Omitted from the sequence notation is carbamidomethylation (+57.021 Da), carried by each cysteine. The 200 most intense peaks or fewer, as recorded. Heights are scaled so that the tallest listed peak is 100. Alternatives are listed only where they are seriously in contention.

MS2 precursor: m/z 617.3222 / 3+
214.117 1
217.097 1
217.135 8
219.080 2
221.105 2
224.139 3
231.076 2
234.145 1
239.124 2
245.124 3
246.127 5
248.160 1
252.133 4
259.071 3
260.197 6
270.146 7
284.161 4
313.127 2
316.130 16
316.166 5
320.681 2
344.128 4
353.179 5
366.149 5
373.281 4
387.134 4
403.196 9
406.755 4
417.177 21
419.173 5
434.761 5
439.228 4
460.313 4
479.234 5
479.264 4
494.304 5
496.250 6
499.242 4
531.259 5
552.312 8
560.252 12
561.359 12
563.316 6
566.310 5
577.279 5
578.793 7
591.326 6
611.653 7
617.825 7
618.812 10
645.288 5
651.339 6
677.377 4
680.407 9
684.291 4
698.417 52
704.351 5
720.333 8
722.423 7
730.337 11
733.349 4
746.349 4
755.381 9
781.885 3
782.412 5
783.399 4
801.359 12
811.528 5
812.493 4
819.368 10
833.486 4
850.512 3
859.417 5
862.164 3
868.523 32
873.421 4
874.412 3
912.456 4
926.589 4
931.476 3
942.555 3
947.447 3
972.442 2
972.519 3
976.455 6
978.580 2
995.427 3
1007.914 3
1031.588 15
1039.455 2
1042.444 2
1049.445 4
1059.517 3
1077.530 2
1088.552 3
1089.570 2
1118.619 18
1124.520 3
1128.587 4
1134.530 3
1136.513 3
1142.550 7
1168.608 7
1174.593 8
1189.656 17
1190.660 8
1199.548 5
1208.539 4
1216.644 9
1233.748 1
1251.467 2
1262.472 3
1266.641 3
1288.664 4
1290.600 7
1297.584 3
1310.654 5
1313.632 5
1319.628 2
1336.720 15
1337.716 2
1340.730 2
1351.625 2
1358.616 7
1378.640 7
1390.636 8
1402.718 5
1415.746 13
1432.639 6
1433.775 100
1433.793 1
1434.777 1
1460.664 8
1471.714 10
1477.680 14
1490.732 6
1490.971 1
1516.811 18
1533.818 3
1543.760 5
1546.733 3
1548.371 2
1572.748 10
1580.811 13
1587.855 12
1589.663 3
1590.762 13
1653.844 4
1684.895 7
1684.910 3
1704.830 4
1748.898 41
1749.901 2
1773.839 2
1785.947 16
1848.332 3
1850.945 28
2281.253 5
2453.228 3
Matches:
- TPAM[Oxidation]PFASYGLHTSLLK, firm, 99%
Elemental formula: C85H132N20O24S; Precursor error: +0.2 ppm; Share of listed intensity explained: 52%; Measured neutral mass: 1848.945 Da
Peak labels:
- 219.080: int. AM[Oxidation]
- 252.133: b3-H2O
- 260.197: y2
- 270.146: b3
- 316.130: int. PAM[Oxidation]
- 316.166: int. PFA
- 353.179: b4-CH4SO
- 373.281: y3
- 403.196: int. PFAS
- 417.177: b4
- 434.761: y8^2
- 439.228: int. LHTS
- 460.313: y4
- 560.252: int. PAM[Oxidation]PF
- 561.359: y5
- 680.407: y6-H2O
- 698.417: y6
- 730.337: b14-H2O^2
- 801.359: b8-H2O
- 819.368: b8
- 850.512: y8-H2O
- 868.523: y8
- 1031.588: y9
- 1039.455: b10
- 1118.619: y10
- 1134.530: b11-H2O
- 1189.656: y11
- 1190.660: y11 13C
- 1336.720: y12
- 1337.716: y12 13C
- 1390.636: b13
- 1433.775: y13
- 1434.777: y13 13C
- 1477.680: b14
- 1516.811: y14-CH4SO
- 1572.748: b15-H2O
- 1580.811: y14
- 1587.855: y15-CH4SO
- 1590.762: b15
- 1684.895: y16-CH4SO
- 1748.898: y16
- 1749.901: y16 13C

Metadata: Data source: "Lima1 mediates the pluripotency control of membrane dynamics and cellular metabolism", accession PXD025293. Sample source (organism): Mus musculus. Sample conditions: treatment: proximity-dependent biotinylation of Lima1 interactors; extract: anti-biotin antibody enrichment of biotinylated peptides. The digestion used trypsin. The instrument used was timsTOF Pro. These are deconvoluted peaks, so an ion of higher charge, the precursor included, can appear at its 1+ m/z.